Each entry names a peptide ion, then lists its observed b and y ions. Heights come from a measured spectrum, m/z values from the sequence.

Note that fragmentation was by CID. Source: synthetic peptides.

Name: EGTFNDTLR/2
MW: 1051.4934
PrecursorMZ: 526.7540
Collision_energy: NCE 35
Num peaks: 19
175.119 21 y1
187.071 1 b2
288.119 31 b3
288.203 31 y2
309.664 1 y5^2+
383.198 16 y6^2+
389.251 74 y3
433.722 22 y7^2+
435.187 3 b4
462.233 4 y8^2+
504.278 100 y4
549.230 1 b5
618.321 91 y5
664.257 4 b6
765.305 23 b7
765.389 23 y6
866.437 5 y7
878.389 2 b8
923.458 1 y8

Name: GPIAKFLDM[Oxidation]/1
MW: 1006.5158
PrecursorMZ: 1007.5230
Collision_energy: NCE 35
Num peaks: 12
281.080 1 y2
339.203 3 b4
394.164 1 y3
467.298 6 b5
541.233 1 y4
614.366 16 b6
669.328 7 y5
727.450 25 b7
740.365 10 y6
842.477 100 b8
853.449 1 y7
950.502 1 y8

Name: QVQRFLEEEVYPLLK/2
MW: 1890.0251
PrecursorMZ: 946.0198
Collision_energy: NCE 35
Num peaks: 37
356.193 1 b3
373.281 2 y3
431.258 1 y7^2+
451.248 1 b7^2+
470.334 58 y4
512.294 6 b4
515.769 4 b8^2+
560.300 1 y9^2+
580.291 22 b9^2+
629.825 17 b10^2+
633.397 21 y5
659.362 3 b5
690.376 1 y11^2+
711.357 11 b11^2+
732.465 12 y6
759.883 6 b12^2+
768.427 5 y12^2+
772.446 8 b6
816.425 5 b13^2+
832.456 4 y13^2+
861.508 12 y7
872.967 5 b14^2+
901.489 21 b7
990.551 16 y8
1030.532 15 b8
1119.593 6 y9
1159.574 22 b9
1232.677 4 y10
1258.643 45 b10
1379.746 4 y11
1421.706 100 b11
1518.759 1 b12
1535.847 1 y12
1631.843 13 b13
1663.905 1 y13
1744.927 8 b14
1762.974 2 y14

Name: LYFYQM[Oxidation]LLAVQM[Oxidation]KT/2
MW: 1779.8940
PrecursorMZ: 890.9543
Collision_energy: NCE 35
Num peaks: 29
248.160 1 y2
277.155 3 b2
395.196 13 y3
424.223 8 b3
460.268 1 y8^2+
523.254 53 y4
587.286 3 b4
597.815 2 y10^2+
622.323 47 y5
679.346 5 y11^2+
693.360 83 y6
715.345 5 b5
752.881 30 y12^2+
806.444 22 y7
831.425 1 b13^2+
834.412 2 y13^2+
862.380 8 b6
919.528 11 y8
975.464 20 b7
1066.563 15 y9
1088.548 62 b8
1159.586 47 b9
1194.622 19 y10
1258.654 100 b10
1357.685 10 y11
1386.713 13 b11
1504.754 5 y12
1533.748 11 b12
1667.817 1 y13

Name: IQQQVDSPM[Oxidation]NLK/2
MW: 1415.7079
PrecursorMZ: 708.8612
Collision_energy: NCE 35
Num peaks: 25
242.150 14 b2
260.197 2 y2
353.184 2 y6^2+
370.208 11 b3
374.240 6 y3
460.231 1 y8^2+
498.267 13 b4
521.275 4 y4
524.261 1 y9^2+
588.290 41 y10^2+
597.336 36 b5
618.328 45 y5
652.319 11 y11^2+
705.360 1 y6
712.362 1 b6
799.394 14 b7
820.387 100 y7
896.447 1 b8
919.455 43 y8
1043.483 4 b9
1047.514 30 y9
1157.526 7 b10
1175.573 40 y10
1270.610 12 b11
1303.631 1 y11

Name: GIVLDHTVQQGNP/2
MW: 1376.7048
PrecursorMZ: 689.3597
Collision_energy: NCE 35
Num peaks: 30
230.114 1 y2
270.181 1 b3
287.135 1 y3
318.179 1 b6^2+
383.265 1 b4
415.194 2 y4
418.237 1 b8^2+
482.267 1 b9^2+
498.231 1 y9^2+
498.292 1 b5
543.252 3 y5
546.296 5 b10^2+
554.773 1 y10^2+
574.807 4 b11^2+
604.307 1 y11^2+
631.828 100 b12^2+
635.351 2 b6
642.321 1 y6
660.849 1 y12^2+
736.399 1 b7
743.368 1 y7
835.467 6 b8
880.427 1 y8
963.526 7 b9
995.454 1 y9
1091.584 5 b10
1108.538 1 y10
1148.606 2 b11
1207.607 1 y11
1262.649 4 b12

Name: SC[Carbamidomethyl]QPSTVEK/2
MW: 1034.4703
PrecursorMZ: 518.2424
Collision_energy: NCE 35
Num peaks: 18
147.113 1 y1
248.070 28 b2
276.155 3 y2
282.155 1 y5^2+
330.682 1 y6^2+
375.224 2 y3
376.129 19 b3
394.711 3 y7^2+
473.181 5 b4
474.726 9 y8^2+
476.271 4 y4
560.213 2 b5
563.304 3 y5
660.356 100 y6
661.261 26 b6
760.329 4 b7
788.415 52 y7
889.372 4 b8

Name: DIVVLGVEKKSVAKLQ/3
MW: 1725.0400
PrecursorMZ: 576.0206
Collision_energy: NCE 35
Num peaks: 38
229.118 11 b2
230.150 1 y4^2+
260.160 2 y2
279.684 1 y5^2+
323.200 1 y6^2+
328.187 12 b3
387.248 2 y7^2+
388.255 1 y3
427.255 12 b4
451.295 10 y8^2+
459.293 6 y4
477.287 1 b9^2+
515.816 2 y9^2+
540.339 6 b5
541.334 3 b10^2+
558.361 11 y5
565.351 4 y10^2+
584.850 1 b11^2+
593.861 26 y11^2+
597.361 2 b6
634.385 2 b12^2+
645.393 10 y6
650.403 32 y12^2+
669.903 1 b13^2+
696.429 3 b7
699.938 38 y13^2+
733.951 7 b14^2+
749.472 100 y14^2+
773.488 2 y7
825.472 2 b8
901.583 1 y8
953.567 1 b9
1030.625 1 y9
1081.662 1 b10
1129.694 1 y10
1168.694 1 b11
1186.715 1 y11
1299.799 1 y12

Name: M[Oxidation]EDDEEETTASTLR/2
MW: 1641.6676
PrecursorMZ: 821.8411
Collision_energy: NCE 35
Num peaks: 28
277.085 8 b2
288.203 6 y2
389.251 27 y3
392.112 11 b3
476.283 100 y4
504.254 2 y9^2+
507.139 18 b4
547.320 59 y5
568.775 2 y10^2+
626.289 1 y11^2+
636.182 28 b5
648.367 64 y6
748.323 5 y13^2+
749.415 84 y7
765.224 28 b6
878.458 67 y8
894.267 30 b7
995.315 19 b8
1007.500 66 y9
1096.362 12 b9
1136.543 30 y10
1167.399 41 b10
1251.570 26 y11
1254.431 11 b11
1355.479 3 b12
1366.597 42 y12
1468.563 6 b13
1495.639 4 y13